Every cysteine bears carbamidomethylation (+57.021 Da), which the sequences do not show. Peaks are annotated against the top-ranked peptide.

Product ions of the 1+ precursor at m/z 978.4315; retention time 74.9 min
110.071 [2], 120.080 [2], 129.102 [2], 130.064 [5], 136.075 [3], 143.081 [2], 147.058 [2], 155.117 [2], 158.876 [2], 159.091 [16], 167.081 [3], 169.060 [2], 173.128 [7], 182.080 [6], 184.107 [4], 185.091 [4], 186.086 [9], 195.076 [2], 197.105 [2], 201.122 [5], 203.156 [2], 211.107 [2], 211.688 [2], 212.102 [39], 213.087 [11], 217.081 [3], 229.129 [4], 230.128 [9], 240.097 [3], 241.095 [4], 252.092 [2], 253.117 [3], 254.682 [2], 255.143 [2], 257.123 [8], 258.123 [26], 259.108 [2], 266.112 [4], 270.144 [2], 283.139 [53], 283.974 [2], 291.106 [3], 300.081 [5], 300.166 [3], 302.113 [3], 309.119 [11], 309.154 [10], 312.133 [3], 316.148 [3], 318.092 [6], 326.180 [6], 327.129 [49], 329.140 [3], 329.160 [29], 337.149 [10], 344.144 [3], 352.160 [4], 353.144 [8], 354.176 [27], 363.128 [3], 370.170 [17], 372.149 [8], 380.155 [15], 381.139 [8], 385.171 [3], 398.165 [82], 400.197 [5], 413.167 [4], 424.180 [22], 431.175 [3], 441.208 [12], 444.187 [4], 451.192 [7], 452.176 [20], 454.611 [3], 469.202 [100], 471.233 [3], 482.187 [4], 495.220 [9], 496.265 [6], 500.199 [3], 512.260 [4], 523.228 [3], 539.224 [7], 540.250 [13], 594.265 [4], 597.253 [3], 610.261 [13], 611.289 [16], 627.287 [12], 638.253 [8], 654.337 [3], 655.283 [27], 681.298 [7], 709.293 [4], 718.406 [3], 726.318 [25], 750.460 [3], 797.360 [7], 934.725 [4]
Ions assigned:
m/z 136.075: imm(Y)
m/z 143.081: internal-AA
m/z 159.091: imm(W)
m/z 182.080: y1
m/z 184.107: internal-PN-CO
m/z 185.091: a2
m/z 186.086: internal-NA
m/z 212.102: internal-PN
m/z 213.087: b2
m/z 230.128: internal-AW-CO
m/z 253.117: y2
m/z 257.123: internal-NAA
m/z 258.123: internal-AW
m/z 283.139: internal-PNA
m/z 327.129: b3
m/z 329.160: internal-AAW
m/z 354.176: internal-PNAA
m/z 370.170: a4
m/z 380.155: b4-H2O
m/z 381.139: b4-NH3
m/z 398.165: b4
m/z 400.197: internal-AAWA
m/z 441.208: a5
m/z 451.192: b5-H2O
m/z 452.176: b5-NH3
m/z 469.202: b5
m/z 611.289: internal-PNAAWA
m/z 627.287: a6
m/z 638.253: b6-NH3
m/z 655.283: b6
m/z 709.293: b7-NH3
m/z 726.318: b7
m/z 797.360: b8
Peptide: DPNAAWAAY [confident]
Theoretical neutral mass: 977.4243 Da
Mass error: -0.1 ppm
Share of listed intensity explained: 69%
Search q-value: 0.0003
Source protein: Far upstream element-binding protein 2 (KHSRP, Q92945)

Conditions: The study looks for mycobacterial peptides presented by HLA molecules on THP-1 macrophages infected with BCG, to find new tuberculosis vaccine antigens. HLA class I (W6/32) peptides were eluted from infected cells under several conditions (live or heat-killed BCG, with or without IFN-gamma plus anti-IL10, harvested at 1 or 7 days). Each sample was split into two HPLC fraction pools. Sample conditions: organism: Homo sapiens infected with Mycobacterium bovis BCG; strain: THP-1; material: macrophage-like cells (PMA-differentiated); treatment: infection with BCG-GFP; extract: HLA class I-bound peptides (W6/32 immunoprecipitation); fraction: pooled odd HPLC fractions. Data were acquired on peptides that had not been treated with a protease. The spectra were recorded on Orbitrap Fusion Lumos.